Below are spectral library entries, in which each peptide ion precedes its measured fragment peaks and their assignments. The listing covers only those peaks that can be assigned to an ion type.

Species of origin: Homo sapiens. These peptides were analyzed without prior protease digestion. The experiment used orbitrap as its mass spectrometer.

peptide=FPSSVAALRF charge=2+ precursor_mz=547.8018
850.477/100 <y8>
763.444/54 <y7>
676.417/14 <y6>
577.346/43 <y5>
506.307/9 <y4>
474.269/38 <y9++>
435.270/7 <y3>
245.128/11 <b2>
217.133/10 <a2>
185.093/8 <int. PS>
167.081/6 <int. PS-H2O>
120.081/45 <immonium F>
86.097/39 <immonium L/I>
Probability correct: 99%

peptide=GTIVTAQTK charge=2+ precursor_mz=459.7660
647.374/36 <y6>
548.305/59 <y5>
531.272/100 <y5-NH3>
447.258/11 <y4>
254.150/24 <b3-H2O>
159.077/9 <b2>
131.082/9 <a2>
129.103/15 <y1-H2O>
101.072/12 <immonium Q>
86.097/62 <immonium L/I>
84.081/9 <immonium K-NH3>
84.045/49 <immonium Q-NH3>
72.082/10 <immonium V>
Probability correct: 95%

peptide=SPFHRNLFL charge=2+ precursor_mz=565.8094
1130.612/97 <parent>
1043.578/28 <y8>
999.515/47 <b8>
971.521/47 <a8>
946.525/74 <y7>
852.446/91 <b7>
824.451/100 <a7>
799.457/82 <y6>
765.414/12 <int. PFHRNL>
739.362/49 <b6>
662.396/18 <y5>
314.150/8 <b3-H2O>
279.170/14 <y2>
185.092/20 <b2>
157.097/27 <a2>
132.102/20 <y1>
120.081/60 <immonium F>
110.072/6 <immonium H>
86.097/52 <immonium L/I>
Probability correct: 99%

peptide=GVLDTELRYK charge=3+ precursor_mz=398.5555
924.478/52 <y7>
809.455/51 <y6>
708.405/10 <y5>
579.362/8 <y4>
519.287/26 <y8++>
510.280/5 <y8-H2O++>
354.708/6 <y5++>
157.098/7 <b2>
136.076/22 <immonium Y>
129.103/100 <a2>
102.056/4 <immonium E>
86.097/53 <immonium L/I>
Probability correct: 99%

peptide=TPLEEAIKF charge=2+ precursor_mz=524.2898
946.523/100 <y8>
849.469/24 <y7>
736.388/32 <y6>
653.350/11 <int. PLEEAI>
641.316/41 <b6>
623.302/11 <b6-H2O>
607.344/14 <y5>
540.268/28 <int. PLEEA>
443.214/18 <int. LEEA>
340.187/10 <int. PLE>
312.191/8 <b3>
294.181/50 <y2>
199.108/19 <b2>
171.113/32 <a2>
166.086/42 <y1>
120.081/33 <immonium F>
86.097/73 <immonium L/I>
84.081/21 <immonium K-NH3>
74.061/14 <a1>
Probability correct: 99%